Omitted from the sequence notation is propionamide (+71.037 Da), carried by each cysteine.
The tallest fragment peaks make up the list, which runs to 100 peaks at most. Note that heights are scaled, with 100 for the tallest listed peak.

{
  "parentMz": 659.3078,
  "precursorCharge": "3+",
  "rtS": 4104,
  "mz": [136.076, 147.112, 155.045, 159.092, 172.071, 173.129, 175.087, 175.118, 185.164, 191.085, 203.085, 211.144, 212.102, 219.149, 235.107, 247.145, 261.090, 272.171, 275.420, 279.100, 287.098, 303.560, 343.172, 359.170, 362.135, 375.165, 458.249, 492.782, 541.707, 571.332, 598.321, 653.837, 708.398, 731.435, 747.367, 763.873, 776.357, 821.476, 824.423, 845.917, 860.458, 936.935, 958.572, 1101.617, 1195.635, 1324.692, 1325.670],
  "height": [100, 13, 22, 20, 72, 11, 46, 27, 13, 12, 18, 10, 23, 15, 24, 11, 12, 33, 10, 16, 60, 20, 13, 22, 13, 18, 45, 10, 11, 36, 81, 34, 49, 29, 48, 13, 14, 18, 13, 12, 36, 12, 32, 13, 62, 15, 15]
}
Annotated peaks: 136.076 [immonium Y] | 155.045 [b(2)-NH3] | 159.092 [immonium W] | 172.071 [b(2)] | 175.118 [y(1)] | 203.085 [internal AM] | 212.102 [internal PN] | 235.107 [internal YA] | 261.090 [internal ME] | 272.171 [y(2)] | 287.098 [b(3)] | 375.165 [internal PNY] | 458.249 [y(3)] | 571.332 [y(4)] | 598.321 [y(9) 2+] | 653.837 [y(10)-H2O 2+] | 708.398 [y(5)] | 763.873 [y(12) 2+] | 821.476 [y(6)] | 1195.635 [y(9)]
ID: NGDYAMEPNYLHIWPR (secure, 99%)
Modified residues: none
Molecular formula: C90H126N24O25S
Precursor mass error: -1.6 ppm
Share of listed intensity explained: 61%
Backbone bonds with an ion: 10 of 15
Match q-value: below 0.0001
From protein: Kynurenine 3-monooxygenase (KMO, A0A3Q1M294)
Organism: Bos taurus
Neutral mass: 1974.902 Da
Stretches of unproven order: N1-G2, A5-E7, P8-Y10

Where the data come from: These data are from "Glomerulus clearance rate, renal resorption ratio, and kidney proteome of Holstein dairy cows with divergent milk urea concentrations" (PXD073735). The biological material was derived from Bos taurus. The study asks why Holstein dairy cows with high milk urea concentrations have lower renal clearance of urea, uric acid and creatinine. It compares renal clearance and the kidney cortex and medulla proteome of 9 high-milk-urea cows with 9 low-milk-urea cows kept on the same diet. The sample: strain: German Holstein; material: kidney cortex and medulla; medium: total mixed ration, 15% crude protein. The peptides result from digestion with trypsin. Source instrument: Q Exactive HF.